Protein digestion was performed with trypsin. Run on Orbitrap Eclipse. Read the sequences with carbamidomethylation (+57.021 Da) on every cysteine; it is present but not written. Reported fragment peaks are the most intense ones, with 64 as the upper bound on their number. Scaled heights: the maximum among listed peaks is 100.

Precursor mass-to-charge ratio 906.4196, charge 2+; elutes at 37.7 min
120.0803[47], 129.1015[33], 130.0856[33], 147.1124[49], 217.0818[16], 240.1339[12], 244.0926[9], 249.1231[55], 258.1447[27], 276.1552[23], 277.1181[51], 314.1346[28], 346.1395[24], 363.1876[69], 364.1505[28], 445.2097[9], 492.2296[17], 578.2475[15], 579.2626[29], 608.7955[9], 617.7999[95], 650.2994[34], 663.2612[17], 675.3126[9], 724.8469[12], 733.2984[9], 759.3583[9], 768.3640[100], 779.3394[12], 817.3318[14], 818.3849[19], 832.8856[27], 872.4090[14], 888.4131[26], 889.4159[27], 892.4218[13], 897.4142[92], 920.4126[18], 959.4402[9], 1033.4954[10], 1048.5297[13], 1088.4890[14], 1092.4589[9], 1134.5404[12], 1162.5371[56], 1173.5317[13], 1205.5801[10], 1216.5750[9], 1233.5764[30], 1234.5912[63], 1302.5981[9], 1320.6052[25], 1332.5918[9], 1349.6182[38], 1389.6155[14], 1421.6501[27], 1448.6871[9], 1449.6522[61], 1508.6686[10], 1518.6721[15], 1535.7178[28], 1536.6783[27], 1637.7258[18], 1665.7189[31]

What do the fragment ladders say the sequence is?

The precursor ion (m/z 906.4196, charge 2+) has a neutral mass of 1810.825 Da.

y ladder (C-terminus first), start = water + proton (19.018):
y1 147.1124: +128.0946 = K
y2 276.1552: +129.0428 = E
y3 363.1876: +87.0324 = S
y4 492.2296: +129.0420 = E
y5 579.2626: +87.0330 = S
y6 650.2994: +71.0368 = A
y7 779.3394: +129.0400 = E
y8 892.4218: +113.0824 = L/I
y9 1048.5297: +156.1079 = R
y ion 1234.5912: +186.0615 = a gap (could be W, or A + D, or E + G, in either order)
y ion 1349.6182: +115.0270 = D
y ion 1448.6871: +99.0689 = V
y ion 1535.7178: +87.0307 = S
Last y -> MH+ (whole peptide): 276.11 = a gap (could be E + F, in either order)

Start at 1.007 (a proton) and follow the b series from the N-terminus:
b2 277.1181: +276.1108 = a gap (could be E + F, in either order)
b3 364.1505: +87.0324 = S
b5 578.2475: +214.0970 = a gap (could be D + V, in either order)
b ion 920.4126: +342.1651 = a gap (could be R + W, in either order)
b ion 1033.4954: +113.0828 = L/I
b ion 1162.5371: +129.0417 = E
b ion 1233.5764: +71.0393 = A
b ion 1320.6052: +87.0288 = S
b ion 1449.6522: +129.0470 = E
b ion 1536.6783: +87.0261 = S
b ion 1665.7189: +129.0406 = E
Step from the last b ion to MH+ less water: 128.10 = K

Result: (276.1108 Da)SVD(186.0615 Da)RLEASESEK, incomplete where a mass is shown. L stands for leucine or isoleucine, which have the same mass.

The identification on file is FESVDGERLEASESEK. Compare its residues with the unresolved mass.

FE accounts for the 276.1108 gap (calc. 276.111).
GE accounts for the 186.0615 gap (calc. 186.064).
The peptide's calculated mass is 1810.822 Da.

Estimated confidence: very high, 99%
Marked peaks: imm(F) (120.08), y1-H2O (129.10), y1-NH3 (130.09), y1 (147.11), ES internal (217.08), a2 (249.12), y2-H2O (258.14), y2 (276.16), b2 (277.12), b3-H2O (346.14), y3 (363.19), b3 (364.15), b4-H2O (445.21), y4 (492.23), b5 (578.25), y5 (579.26), y11-H2O²⁺ (608.80), y11²⁺ (617.80), y6 (650.30), y12²⁺ (675.31), y13²⁺ (724.85), y14-H2O²⁺ (759.36), y14²⁺ (768.36), y7 (779.34), y15²⁺ (832.89), y8 (892.42), precursor-H2O²⁺ (897.41), b8 (920.41), b9 (1033.50), y9 (1048.53), a10 (1134.54), b10 (1162.54), a11 (1205.58), y11-H2O (1216.58), b11 (1233.58), y11 (1234.59), b12-H2O (1302.60), b12 (1320.61), y12-NH3 (1332.59), y12 (1349.62), a13 (1421.65), y13 (1448.69), b13 (1449.65), b14-H2O (1518.67), y14 (1535.72), b14 (1536.68), a15 (1637.73), b15 (1665.72)